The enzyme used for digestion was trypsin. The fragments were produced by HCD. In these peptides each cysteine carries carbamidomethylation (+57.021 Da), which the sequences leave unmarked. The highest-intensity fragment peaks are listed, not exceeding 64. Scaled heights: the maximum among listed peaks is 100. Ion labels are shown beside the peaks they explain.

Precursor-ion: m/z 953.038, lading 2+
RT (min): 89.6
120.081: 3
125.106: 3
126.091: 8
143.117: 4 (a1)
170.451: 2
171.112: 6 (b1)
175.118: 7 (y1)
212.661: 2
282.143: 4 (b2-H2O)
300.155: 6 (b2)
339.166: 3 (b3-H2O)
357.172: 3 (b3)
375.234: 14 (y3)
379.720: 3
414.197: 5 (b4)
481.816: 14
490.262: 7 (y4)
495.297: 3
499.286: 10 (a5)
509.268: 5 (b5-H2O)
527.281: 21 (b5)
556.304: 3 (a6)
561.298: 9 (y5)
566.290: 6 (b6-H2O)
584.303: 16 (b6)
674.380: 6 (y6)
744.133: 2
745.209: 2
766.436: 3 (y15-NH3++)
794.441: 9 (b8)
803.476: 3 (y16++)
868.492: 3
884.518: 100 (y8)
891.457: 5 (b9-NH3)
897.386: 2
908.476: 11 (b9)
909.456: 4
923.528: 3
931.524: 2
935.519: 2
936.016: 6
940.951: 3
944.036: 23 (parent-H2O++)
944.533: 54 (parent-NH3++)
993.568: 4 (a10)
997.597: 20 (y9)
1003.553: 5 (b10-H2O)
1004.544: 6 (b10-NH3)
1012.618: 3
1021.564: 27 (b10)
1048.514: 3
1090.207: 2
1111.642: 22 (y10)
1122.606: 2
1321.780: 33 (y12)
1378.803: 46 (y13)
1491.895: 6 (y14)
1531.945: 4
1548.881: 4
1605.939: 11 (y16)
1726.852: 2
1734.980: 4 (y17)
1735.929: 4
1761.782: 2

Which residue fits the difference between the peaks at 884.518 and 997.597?
The gap is 113.079, which matches leucine or isoleucine (L/I), residue mass 113.084.

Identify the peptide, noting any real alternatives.
(+42.01)-KEGGLGPLNIPLLADVTR
Match confidence: 99%
Also possible: none in contention

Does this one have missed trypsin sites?
missed=1; after K1.

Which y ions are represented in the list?
y1, y3, y4, y5, y6, y8, y9, y10, y12, y13, y14, y16 and y17.

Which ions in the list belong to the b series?
b1, b2, b3, b4, b5, b6, b8, b9 and b10.

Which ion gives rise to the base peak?
The signal at m/z 884.518 corresponds to y8, namely the last 8 residues (PLLADVTR), charge 1+.